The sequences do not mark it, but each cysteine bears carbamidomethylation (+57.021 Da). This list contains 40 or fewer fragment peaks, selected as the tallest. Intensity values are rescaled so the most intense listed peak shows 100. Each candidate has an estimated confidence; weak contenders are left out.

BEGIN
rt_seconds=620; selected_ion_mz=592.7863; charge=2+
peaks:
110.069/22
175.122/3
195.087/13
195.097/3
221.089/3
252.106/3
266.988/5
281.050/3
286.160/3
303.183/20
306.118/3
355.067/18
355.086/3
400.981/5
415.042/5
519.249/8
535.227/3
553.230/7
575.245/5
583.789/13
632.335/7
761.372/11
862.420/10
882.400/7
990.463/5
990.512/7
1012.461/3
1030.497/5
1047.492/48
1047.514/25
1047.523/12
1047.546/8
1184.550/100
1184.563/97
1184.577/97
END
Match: HGQTELSEQR, 99%
Modified residues: none | Molecular formula: C47H77N17O19 | Monoisotopic mass: 1183.5582 Da | Observed mass: 1183.558 Da
Annotation: 110.069 imm. H, 175.122 y1, 195.087 b2, 303.183 y2, 306.118 b3-NH3, 519.249 y4, 535.227 b5-H2O, 553.230 b5, 583.789 precursor-H2O++, 632.335 y5, 761.372 y6, 862.420 y7, 882.400 b8, 1030.497 y9-NH3, 1047.514 y9, 1184.563 precursor

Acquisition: The sample: organism: Mycobacterium bovis BCG; medium: Sauton medium; extract: SDS-PAGE gel band, in-gel trypsin digest. Protease used: trypsin. Instrument: TripleTOF 5600.